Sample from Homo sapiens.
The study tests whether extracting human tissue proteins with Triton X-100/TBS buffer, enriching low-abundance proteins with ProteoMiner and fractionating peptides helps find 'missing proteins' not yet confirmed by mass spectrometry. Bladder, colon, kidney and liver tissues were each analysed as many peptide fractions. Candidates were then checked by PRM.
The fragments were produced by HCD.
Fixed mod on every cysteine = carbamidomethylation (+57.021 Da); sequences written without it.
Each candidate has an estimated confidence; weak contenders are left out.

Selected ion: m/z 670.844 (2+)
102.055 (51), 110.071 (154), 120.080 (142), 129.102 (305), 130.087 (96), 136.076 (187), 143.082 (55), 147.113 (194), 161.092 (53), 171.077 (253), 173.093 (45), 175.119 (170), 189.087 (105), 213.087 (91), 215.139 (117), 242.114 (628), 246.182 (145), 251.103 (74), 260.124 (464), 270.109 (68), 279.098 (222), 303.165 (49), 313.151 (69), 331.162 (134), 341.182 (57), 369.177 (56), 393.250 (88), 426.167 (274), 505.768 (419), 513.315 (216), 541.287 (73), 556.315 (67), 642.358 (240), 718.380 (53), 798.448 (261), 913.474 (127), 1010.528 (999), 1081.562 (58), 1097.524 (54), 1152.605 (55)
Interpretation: STAAPDGVEGPALR, secure, 99%
Molecular formula: C56H93N17O21; Calculated mass: 1339.6732 Da; Matched intensity: 69%; Protein: Peptide deformylase, mitochondrial (PDF, Q9HBH1); Protein positions: 32-45; Protein's organism: Homo sapiens
Peak assignments: 102.055 -> E immonium, 143.082 -> internal AA, 161.092 -> a2, 171.077 -> b2-H2O, 173.093 -> internal TA, 175.119 -> y1, 189.087 -> b2, 213.087 -> internal PD, 242.114 -> b3-H2O, 260.124 -> b3, 270.109 -> internal PDG, 303.165 -> a4, 313.151 -> b4-H2O, 331.162 -> b4, 341.182 -> internal TAAP, 369.177 -> internal PDGV, 505.768 -> y10 2+, 513.315 -> y5, 541.287 -> y11 2+, 642.358 -> y6, 798.448 -> y8, 913.474 -> y9, 1010.528 -> y10, 1081.562 -> y11, 1152.605 -> y12